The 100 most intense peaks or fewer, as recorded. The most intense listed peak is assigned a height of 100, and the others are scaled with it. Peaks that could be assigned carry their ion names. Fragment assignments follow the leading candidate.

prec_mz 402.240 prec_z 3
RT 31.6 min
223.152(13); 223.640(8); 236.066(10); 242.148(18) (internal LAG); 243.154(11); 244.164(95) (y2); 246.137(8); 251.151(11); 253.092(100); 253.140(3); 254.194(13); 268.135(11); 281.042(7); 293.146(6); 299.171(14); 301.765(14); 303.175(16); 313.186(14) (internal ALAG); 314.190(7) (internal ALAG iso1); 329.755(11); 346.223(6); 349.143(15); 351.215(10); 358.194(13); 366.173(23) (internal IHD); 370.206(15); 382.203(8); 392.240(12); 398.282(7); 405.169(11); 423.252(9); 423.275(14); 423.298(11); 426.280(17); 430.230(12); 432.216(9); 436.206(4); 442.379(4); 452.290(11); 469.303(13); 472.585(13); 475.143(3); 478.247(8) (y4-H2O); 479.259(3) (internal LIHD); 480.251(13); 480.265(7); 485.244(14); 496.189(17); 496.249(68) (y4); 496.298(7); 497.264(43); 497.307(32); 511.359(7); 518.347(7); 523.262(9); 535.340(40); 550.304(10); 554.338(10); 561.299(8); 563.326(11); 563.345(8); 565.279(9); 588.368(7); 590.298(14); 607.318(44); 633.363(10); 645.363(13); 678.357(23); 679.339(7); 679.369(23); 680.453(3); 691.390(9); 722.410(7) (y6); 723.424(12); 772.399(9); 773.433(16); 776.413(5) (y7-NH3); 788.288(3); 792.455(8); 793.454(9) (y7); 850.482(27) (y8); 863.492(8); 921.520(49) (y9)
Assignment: VALAGALIHDPK, secure, 99%
Chemical formula: C55H93N15O15 | Intensity explained: 26% | Backbone bonds with an ion: 6 of 11 | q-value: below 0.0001 | Protein: ABC transporter ATP-binding protein (CCNA_00881, A0A0H3C816) | Protein positions: 147-158 | Precursor neutral mass: 1203.698 Da

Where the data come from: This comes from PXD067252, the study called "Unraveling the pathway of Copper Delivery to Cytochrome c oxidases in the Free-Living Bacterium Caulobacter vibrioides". Taxonomy: Caulobacter vibrioides NA1000. Protease for the digest: trypsin. MS instrument: timsTOF Pro.